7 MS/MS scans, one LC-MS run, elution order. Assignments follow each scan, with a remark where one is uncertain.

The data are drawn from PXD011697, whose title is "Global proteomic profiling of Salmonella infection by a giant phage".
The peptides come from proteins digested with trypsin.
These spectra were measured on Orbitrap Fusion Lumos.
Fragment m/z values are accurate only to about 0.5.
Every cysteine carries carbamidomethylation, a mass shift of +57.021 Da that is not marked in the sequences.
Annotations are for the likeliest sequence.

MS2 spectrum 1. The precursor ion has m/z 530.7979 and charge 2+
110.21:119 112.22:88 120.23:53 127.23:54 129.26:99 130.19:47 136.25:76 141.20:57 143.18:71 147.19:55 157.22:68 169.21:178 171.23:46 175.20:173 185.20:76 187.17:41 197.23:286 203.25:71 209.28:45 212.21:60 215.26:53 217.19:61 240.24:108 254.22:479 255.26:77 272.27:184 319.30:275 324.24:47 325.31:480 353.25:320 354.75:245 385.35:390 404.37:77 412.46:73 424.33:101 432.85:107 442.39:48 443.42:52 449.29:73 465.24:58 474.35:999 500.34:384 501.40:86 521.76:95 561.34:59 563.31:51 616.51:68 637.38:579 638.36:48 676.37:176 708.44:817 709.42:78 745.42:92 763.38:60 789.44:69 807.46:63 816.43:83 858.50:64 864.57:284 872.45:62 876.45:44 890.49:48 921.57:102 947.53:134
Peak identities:
m/z 175.20: y1+ +R
m/z 272.27: y2+ +P
m/z 385.35: y3+ +L
m/z 500.34: y4+ +D
m/z 637.38: y5+ +H
m/z 319.30: y5++
m/z 708.44: y6+ +A
m/z 354.75: y6++
m/z 807.46: y7+ +V
m/z 404.37: y7++
m/z 864.57: y8+ +G
m/z 432.85: y8++
m/z 921.57: y9+ +G
m/z 197.23: b2+ +(+26)-IG
m/z 254.22: b3+ +G
m/z 353.25: b4+ +V
m/z 424.33: b5+ +A
m/z 561.34: b6+ +H
m/z 676.37: b7+ +D
m/z 157.22: y1-H2O+
m/z 112.22: a1+
m/z 169.21: a2+
m/z 325.31: a4+
m/z 521.76: precursor-H2O++
m/z 110.21: Imm-H
m/z 501.40: y4+ 13C
m/z 638.36: y5+ 13C
m/z 709.42: y6+ 13C
Putative peptide: (+26)-IGGVAHDLPR
Est. probability: 35%
Other candidates: anything else, 65%

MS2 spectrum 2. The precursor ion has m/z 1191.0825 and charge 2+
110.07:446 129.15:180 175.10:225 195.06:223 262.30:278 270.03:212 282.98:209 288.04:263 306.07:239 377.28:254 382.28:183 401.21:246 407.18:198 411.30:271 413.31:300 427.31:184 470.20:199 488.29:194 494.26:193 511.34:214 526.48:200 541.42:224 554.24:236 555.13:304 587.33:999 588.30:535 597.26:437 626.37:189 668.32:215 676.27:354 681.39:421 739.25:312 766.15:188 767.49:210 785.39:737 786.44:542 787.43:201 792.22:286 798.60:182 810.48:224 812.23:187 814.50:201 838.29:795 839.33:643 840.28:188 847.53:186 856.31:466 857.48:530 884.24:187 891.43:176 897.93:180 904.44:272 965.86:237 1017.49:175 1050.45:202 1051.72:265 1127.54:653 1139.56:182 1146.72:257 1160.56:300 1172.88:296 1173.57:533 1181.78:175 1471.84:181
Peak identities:
m/z 377.28: y3+ +TEK
m/z 587.33: y5+ +PL
m/z 785.39: y7+ +PT
m/z 856.31: y8+ +A
m/z 1050.45: y10+ +GH
m/z 195.06: b2+ +HG
m/z 554.24: b5+ +ETE
m/z 739.25: b7+ +AN
m/z 838.29: b8+ +V
m/z 129.15: y1-H2O+
m/z 904.44: y18-H2O++
m/z 306.07: b3-H2O+
m/z 407.18: b4-H2O+
m/z 891.43: b9-H2O+
m/z 597.26: a6+
Putative peptide: HGETEANVAGLYSGHAPTPLTEK with an M+2 precursor
Est. probability: 90%
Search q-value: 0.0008; Stretches of unproven order: H1-G2, E3-E5, A6-N7, A9-S13, G14-H15, P17-T18, P19-L20, T21-K23

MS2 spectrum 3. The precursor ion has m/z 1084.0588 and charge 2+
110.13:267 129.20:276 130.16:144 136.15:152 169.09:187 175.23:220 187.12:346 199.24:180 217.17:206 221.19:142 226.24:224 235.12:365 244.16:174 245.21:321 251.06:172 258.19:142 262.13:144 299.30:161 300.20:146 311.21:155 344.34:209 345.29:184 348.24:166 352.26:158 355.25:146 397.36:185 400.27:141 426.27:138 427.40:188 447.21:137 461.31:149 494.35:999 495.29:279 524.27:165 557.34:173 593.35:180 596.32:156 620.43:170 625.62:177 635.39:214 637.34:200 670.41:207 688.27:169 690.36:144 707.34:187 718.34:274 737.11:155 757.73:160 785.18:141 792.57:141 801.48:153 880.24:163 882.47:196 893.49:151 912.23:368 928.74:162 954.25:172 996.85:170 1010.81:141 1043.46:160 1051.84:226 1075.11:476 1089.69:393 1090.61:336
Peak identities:
m/z 397.36: y3+ +HIK
m/z 494.35: y4+ +P
m/z 593.35: y5+ +V
m/z 893.49: y7+ +YH
m/z 1089.69: y9+ +PV
m/z 187.12: b2+ +GE
m/z 258.19: b3+ +A
m/z 688.27: b7+
m/z 129.20: y1-H2O+
m/z 169.09: b2-H2O+
m/z 670.41: b7-H2O+
m/z 110.13: Imm-H
m/z 136.15: Imm-Y
m/z 495.29: y4+ 13C
m/z 1090.61: y9+ 13C
Putative peptide: GEASPFVM(ox)ELPVYHVPHIK with an M+1 precursor
Est. probability: 99%
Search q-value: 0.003; Stretches of unproven order: G1-E2, S4-V7, M8-L10, P11-V12, Y13-H14, H17-K19

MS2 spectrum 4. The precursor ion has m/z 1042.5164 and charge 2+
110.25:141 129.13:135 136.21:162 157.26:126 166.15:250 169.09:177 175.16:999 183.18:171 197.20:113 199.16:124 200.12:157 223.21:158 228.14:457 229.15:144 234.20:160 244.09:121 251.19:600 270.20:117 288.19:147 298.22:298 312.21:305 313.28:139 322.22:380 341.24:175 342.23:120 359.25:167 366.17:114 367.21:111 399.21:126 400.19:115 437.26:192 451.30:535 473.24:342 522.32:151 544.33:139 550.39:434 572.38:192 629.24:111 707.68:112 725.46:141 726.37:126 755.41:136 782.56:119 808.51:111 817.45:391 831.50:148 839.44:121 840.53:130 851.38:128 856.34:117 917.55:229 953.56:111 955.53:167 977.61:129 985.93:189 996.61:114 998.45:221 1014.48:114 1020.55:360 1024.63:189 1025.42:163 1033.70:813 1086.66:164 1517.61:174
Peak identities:
m/z 175.16: y1+ +R
m/z 288.19: y2+ +L
m/z 808.51: y7+
m/z 955.53: y8+ +F
m/z 1086.66: y9+ +M
m/z 917.55: y16++
m/z 985.93: y17++ +H
m/z 251.19: b2+ +IH
m/z 322.22: b3+ +A
m/z 473.24: b4+ +E(na)
m/z 572.38: b5+ +V
m/z 782.56: b7+ +PL
m/z 998.45: b9+ +SE
m/z 270.20: y2-H2O+
m/z 399.21: y3-NH3+
m/z 234.20: b2-NH3+
m/z 851.38: b8-H2O+
m/z 223.21: a2+
m/z 544.33: a5+
m/z 1033.70: precursor-H2O++
m/z 110.25: Imm-H
m/z 136.21: Imm-Y
Putative peptide: IHAEVPLSEMFGYATQLR and a sodium ion in place of a proton (+21.982 Da), position not fixed by the fragments
Est. probability: 90%

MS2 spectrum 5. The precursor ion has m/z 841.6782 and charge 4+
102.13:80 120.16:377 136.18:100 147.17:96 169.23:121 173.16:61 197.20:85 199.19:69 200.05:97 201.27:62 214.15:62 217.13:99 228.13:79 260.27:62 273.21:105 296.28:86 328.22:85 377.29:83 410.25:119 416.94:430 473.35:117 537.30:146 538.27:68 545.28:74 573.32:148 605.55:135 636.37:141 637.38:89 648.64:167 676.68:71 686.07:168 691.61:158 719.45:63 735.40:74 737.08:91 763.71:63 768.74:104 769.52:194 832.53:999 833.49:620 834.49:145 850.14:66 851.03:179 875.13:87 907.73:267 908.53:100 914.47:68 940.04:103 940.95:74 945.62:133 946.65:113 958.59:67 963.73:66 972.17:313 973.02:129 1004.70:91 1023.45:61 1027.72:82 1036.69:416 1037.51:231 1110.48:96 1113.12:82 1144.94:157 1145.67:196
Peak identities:
m/z 147.17: y1+ +K
m/z 260.27: y2+ +L
m/z 537.30: y4+ +NY
m/z 636.37: y5+ +V
m/z 735.40: y6+ +V
m/z 832.53: y7+ +P
m/z 416.94: y7++
m/z 945.62: y8+ +L
m/z 1145.67: y10+ +SL
m/z 573.32: y10++
m/z 914.47: y15++
m/z 273.21: b2+ +(ac)-VM
m/z 1023.45: b9+
m/z 907.73: b16++
m/z 605.55: b16+++
m/z 972.17: b17++ +E
m/z 648.64: b17+++
m/z 1036.69: b18++ +E
m/z 691.61: b18+++
m/z 1110.48: b19++ +F
m/z 1027.72: b18-H2O++
m/z 473.35: b4+ or y8++
m/z 120.16: Imm-F
m/z 136.18: Imm-Y
m/z 538.27: y4+ 13C
m/z 833.49: y7+ 13C
Putative peptide: (ac)-VMVTSHLGRPTEGEYNEEFSLLPVVNYLK
Est. probability: 65%
Other candidates: anything else, 35%

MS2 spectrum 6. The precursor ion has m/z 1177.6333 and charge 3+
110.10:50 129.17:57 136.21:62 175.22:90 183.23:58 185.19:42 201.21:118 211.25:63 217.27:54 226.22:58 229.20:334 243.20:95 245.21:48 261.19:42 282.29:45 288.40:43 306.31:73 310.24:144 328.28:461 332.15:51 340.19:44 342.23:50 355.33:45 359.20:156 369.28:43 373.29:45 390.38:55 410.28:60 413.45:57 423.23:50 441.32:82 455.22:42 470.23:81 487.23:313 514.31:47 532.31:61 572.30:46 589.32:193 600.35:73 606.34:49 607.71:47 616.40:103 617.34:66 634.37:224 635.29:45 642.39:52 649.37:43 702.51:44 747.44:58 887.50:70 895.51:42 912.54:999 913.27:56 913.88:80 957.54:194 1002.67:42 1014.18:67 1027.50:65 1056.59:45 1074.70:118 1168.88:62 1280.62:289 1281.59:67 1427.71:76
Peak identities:
m/z 175.22: y1+ +R
m/z 306.31: y2+ +M
m/z 532.31: y4+ +PE
m/z 589.32: y5+ +G
m/z 702.51: y6+ +L
m/z 912.54: y8+ +PL
m/z 1027.50: y9+ +D
m/z 1280.62: y12+ +PGV
m/z 1427.71: y13+ +F
m/z 957.54: y17++
m/z 1014.18: y18++ +L
m/z 229.20: b2+ +EV
m/z 342.23: b3+ +I
m/z 572.30: y5-NH3+
m/z 895.51: y8-NH3+
m/z 201.21: a2+
m/z 136.21: Imm-Y
m/z 1281.59: y12+ 13C
Putative peptide: EVIPPYYSVKEVVLPFNKFPGVDPLLGPEMR with an M+1 precursor
Est. probability: 90%
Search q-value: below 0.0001; Stretches of unproven order: E1-V2, P4-V13, P15-K18, P20-V22, P24-L25, P28-E29

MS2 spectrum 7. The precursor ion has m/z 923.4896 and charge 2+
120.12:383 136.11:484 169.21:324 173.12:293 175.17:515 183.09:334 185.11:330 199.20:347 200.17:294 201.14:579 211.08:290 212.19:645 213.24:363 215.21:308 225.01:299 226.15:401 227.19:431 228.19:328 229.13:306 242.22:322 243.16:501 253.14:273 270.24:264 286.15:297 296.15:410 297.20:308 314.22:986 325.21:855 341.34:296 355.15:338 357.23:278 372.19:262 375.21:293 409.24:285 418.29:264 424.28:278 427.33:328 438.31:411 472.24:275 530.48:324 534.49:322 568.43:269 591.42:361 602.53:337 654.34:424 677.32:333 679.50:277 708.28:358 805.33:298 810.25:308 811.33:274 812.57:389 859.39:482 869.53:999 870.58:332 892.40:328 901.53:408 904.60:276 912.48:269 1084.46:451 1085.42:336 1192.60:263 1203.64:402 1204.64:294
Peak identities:
m/z 708.28: y7+
m/z 892.40: y9+ +AI
m/z 1192.60: y12+ +SNV
m/z 243.16: b2+ +(ac)-EA
m/z 314.22: b3+ +A
m/z 427.33: b4+ +I
m/z 654.34: b6+ +QV
m/z 225.01: b2-H2O+
m/z 296.15: b3-H2O+
m/z 409.24: b4-H2O+
m/z 215.21: a2+
m/z 286.15: a3+
m/z 120.12: Imm-F
Putative peptide: (ac)-EAAIQVSNVAIFNAATGK
Est. probability: 35%
Other candidates: anything else, 65%